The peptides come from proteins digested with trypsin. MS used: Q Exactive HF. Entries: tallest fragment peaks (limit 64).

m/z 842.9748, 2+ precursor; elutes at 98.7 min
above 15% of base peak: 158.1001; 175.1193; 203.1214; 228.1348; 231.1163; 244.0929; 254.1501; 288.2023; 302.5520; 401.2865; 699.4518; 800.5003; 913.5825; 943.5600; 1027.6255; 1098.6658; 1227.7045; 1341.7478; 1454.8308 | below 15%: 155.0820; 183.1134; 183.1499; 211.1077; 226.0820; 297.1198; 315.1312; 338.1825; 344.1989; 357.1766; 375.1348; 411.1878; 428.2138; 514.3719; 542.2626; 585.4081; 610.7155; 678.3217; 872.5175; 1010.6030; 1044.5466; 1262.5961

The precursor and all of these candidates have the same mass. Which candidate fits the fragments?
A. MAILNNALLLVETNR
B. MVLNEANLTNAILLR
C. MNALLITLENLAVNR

Candidate B, MVLNEANLTNAILLR.

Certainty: secure, 99%
What each peak is: 175.1193 -> y1, 203.1214 -> a2, 226.0820 -> internal NE-18, 228.1348 -> internal LN, 231.1163 -> b2, 244.0929 -> internal NE, 288.2023 -> y2, 297.1198 -> internal NEA-18, 315.1312 -> internal NEA, 344.1989 -> b3, 357.1766 -> internal LNE, 401.2865 -> y3, 428.2138 -> internal LNEA, 514.3719 -> y4, 585.4081 -> y5, 699.4518 -> y6, 800.5003 -> y7, 913.5825 -> y8, 1010.6030 -> y9-17, 1027.6255 -> y9, 1098.6658 -> y10, 1227.7045 -> y11, 1341.7478 -> y12, 1454.8308 -> y13